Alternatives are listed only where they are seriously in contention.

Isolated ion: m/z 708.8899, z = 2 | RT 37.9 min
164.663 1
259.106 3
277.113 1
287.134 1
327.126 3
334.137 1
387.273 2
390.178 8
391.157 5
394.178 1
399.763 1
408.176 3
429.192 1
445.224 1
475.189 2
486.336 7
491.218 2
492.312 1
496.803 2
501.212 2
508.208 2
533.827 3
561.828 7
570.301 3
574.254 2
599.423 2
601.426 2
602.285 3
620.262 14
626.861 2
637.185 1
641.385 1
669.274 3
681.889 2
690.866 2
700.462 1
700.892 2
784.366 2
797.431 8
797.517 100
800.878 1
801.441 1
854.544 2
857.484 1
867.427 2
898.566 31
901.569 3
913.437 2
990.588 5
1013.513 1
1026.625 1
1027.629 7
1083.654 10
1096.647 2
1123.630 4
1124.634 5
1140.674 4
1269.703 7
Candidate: [Acetyl]-SFGGQTPTIVVLR
Confidence: 99%
Lower-ranked matches: none
Modified residues: acetylation on the N-terminus
Chemical formula: C64H105N17O19
Calculated mass: 1415.7773 Da
Matched intensity: 70%
Bonds covered: 9 of 12
Protein match: T-complex protein 1 subunit eta (PDIGIT_LOCUS12057, A0A9W4UQ31)
Taxon: Periconia digitata
Order not fixed by the main ion series: S1-F2, V11-R13
Peak labels:
* 797.517 = y7
* 898.566 = y8
* 620.262 = b6
* 1083.654 = y10
* 486.336 = y4
* 1269.703 = y12-H2O
* 561.828 = y11-H2O(2+)
* 391.157 = b4
* 1124.634 = y11-NH3 iso1
* 1140.674 = y11
* 1123.630 = y11-NH3
* 259.106 = b2-H2O
* 501.212 = b5-H2O
* 599.423 = y5
* 387.273 = y3
* 913.437 = b9-H2O
* 334.137 = b3
* 1026.625 = y9
* 277.113 = b2
* 287.134 = int GQT
* 700.462 = y6

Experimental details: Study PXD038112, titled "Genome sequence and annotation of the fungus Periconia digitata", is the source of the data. Organism of origin: Periconia digitata. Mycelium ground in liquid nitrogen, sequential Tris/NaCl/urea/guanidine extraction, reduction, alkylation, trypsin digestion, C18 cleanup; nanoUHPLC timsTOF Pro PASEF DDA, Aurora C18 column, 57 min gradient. The sample: strain: Y3 (CNCM I-4278); material: mycelium. Enzyme used for proteolysis: trypsin. The peptides were measured on timsTOF Pro.